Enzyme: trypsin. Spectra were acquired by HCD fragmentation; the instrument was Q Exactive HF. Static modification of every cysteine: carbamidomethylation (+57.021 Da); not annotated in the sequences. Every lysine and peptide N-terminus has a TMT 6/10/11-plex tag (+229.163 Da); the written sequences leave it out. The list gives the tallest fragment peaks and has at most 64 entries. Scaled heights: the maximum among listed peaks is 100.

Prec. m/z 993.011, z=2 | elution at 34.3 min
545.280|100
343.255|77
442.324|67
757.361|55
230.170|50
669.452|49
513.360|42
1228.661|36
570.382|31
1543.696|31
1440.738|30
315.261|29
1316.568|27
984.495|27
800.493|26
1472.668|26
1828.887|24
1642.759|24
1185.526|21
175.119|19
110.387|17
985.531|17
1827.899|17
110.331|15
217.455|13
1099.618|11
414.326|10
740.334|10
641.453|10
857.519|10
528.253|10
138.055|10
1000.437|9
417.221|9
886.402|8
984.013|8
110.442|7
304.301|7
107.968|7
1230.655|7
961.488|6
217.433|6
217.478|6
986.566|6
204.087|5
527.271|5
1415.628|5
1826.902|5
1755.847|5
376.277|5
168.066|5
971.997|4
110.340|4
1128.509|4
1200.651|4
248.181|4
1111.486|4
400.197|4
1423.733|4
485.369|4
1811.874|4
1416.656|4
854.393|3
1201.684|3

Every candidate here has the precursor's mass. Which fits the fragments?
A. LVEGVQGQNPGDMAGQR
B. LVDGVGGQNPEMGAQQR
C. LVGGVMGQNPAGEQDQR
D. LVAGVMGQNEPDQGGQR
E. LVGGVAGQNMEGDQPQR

D fits best.

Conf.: 0.99
Annotation: y5 = 545.280; b1 = 343.255; b2 = 442.324; y7 = 757.361; whole tag = 230.170; b5 = 669.452; b3 = 513.360; b10 = 1228.661; b4 = 570.382; y15 = 1543.696; b12 = 1440.738; a1 = 315.261; y12 = 1316.568; parent-17^2+ = 984.495; b6 = 800.493; y14 = 1472.668; y16 = 1642.759; y11 = 1185.526; y1 = 175.119; b9 = 1099.618; a2 = 414.326; y7-17 = 740.334; a5 = 641.453; b7 = 857.519; y5-17 = 528.253; y9 = 1000.437; y4 = 417.221; y8 = 886.402; parent-18^2+ = 984.013; y13 = 1415.628; y10 = 1128.509; y10-17 = 1111.486; y4-17 = 400.197; a3 = 485.369